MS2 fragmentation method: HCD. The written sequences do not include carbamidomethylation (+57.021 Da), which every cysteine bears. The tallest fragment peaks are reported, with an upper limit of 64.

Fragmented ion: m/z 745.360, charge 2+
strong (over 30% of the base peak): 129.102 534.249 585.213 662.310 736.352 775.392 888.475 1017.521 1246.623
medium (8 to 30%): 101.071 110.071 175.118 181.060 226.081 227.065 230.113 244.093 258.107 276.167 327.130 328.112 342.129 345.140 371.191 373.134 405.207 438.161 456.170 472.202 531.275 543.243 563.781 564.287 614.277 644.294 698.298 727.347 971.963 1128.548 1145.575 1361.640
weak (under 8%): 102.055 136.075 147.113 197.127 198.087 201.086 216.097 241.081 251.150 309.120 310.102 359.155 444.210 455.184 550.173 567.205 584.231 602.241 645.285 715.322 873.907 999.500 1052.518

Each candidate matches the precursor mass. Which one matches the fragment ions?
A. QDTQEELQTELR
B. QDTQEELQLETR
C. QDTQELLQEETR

C
b and y ions matched to peaks: 9 for A, 11 for B and 15 for C.

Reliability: 99%
Assigned peaks: a1 101.071, immonium E 102.055, y1 175.118, a2 216.097, b2-H2O 226.081, b2-NH3 227.065, internal TQ 230.113, b2 244.093, internal QE 258.107, y2 276.167, b3-H2O 327.130, b3-NH3 328.112, b3 345.140, internal TQE 359.155, internal QEL 371.191, y3 405.207, b4-H2O 455.184, b4-NH3 456.170, y4 534.249, y9-H2O++ 564.287, b5-H2O 584.231, b5-NH3 585.213, b5 602.241, y5-H2O 644.294, y5-NH3 645.285, y5 662.310, b6-NH3 698.298, b6 715.322, p-H2O++ 736.352, y6 775.392, y7 888.475, y8-H2O 999.500, y8 1017.521, y9-NH3 1128.548, y9 1145.575, y10 1246.623, y11 1361.640